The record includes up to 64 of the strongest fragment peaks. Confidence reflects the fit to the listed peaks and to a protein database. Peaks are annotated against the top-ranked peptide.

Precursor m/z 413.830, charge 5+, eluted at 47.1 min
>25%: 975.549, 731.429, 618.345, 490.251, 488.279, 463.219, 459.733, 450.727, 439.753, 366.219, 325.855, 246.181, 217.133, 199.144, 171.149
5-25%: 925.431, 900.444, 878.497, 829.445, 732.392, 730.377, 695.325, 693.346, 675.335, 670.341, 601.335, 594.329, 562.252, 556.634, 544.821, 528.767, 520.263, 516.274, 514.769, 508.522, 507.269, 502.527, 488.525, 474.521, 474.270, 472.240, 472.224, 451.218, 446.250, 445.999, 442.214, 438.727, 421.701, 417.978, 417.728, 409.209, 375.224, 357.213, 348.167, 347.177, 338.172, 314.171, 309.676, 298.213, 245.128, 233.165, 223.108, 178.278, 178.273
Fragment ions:
mz,ion
246.181,y2 +VK
375.224,y3 +E
490.251,y4 +D
618.345,y5 +K
309.676,y5++
731.429,y6 +L
366.219,y6++
878.497,y7 +F
439.753,y7++
975.549,y8 +P
488.279,y8++
325.855,y8+++
544.821,y9++ +L
446.250,y11+++ +FT
556.634,y14+++ +HGH
438.727,b8++
357.213,y3-H2O
472.240,y4-H2O
217.133,int PF-CO
245.128,int PF
601.335,int PFLKD
730.377,int PFLKDE
Likeliest peptide: NGLLHGHFTLPFLKDEVK 99%
Share of listed intensity explained: 49% | Bonds covered: 11 of 17 | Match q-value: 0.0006 | Precursor neutral mass: 2064.114 Da | Order not shown by the fragments: N1-L4, H5-H7, V17-K18

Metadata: enzyme=trypsin. Instrument of acquisition: Orbitrap Fusion Lumos.